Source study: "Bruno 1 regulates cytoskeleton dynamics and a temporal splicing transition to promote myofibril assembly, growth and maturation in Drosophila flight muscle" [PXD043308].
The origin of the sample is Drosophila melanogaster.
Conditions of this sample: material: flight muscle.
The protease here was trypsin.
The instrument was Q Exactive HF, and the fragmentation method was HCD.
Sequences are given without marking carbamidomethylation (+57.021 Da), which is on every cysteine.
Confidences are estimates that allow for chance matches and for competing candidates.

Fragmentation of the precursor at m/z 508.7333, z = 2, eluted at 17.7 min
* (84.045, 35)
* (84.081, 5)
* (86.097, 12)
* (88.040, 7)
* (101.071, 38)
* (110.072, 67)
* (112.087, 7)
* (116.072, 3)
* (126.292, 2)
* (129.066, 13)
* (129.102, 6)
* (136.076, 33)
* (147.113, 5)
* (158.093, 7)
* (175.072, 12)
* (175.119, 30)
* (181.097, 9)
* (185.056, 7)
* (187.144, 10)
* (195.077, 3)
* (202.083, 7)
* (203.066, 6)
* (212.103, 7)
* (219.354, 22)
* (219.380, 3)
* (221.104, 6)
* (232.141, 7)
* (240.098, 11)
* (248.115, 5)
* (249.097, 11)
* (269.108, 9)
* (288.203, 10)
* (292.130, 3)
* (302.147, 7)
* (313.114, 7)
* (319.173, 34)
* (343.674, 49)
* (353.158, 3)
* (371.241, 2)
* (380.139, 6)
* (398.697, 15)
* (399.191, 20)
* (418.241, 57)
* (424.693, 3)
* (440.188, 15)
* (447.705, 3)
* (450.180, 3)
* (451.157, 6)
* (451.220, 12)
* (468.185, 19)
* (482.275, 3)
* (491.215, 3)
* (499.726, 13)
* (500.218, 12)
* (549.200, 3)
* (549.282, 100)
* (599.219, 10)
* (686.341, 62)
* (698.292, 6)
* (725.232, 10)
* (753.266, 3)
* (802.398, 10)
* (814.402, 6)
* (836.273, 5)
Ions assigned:
549.28  y5+
110.07  H immonium
686.34  y6+
418.24  y4+
343.67  y6++
101.07  Q immonium
84.05  Q-NH3 immonium
319.17  y3+
175.12  y1+
399.19  y7-NH3++
468.19  b4+
398.70  y7-H2O++
440.19  a4+
499.73  precursor-H2O++
175.07  a2+
451.22  y8++
500.22  precursor-NH3++
269.11  internal-HM
158.09  y1-NH3+
88.04  a1+
185.06  b2-H2O+
232.14  y2+
112.09  R-NH3 immonium
313.11  b3-H2O+
302.15  y3-NH3+
203.07  b2+
451.16  b4-NH3+
814.40  y7+
698.29  b6+
353.16  internal-SQH
Putative peptide: DSQHMVSGR - almost certain
Modified residues: none; Theoretical neutral mass: 1015.4505 Da; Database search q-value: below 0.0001; Measured neutral mass: 1015.452 Da; Residues whose order the peaks leave open: none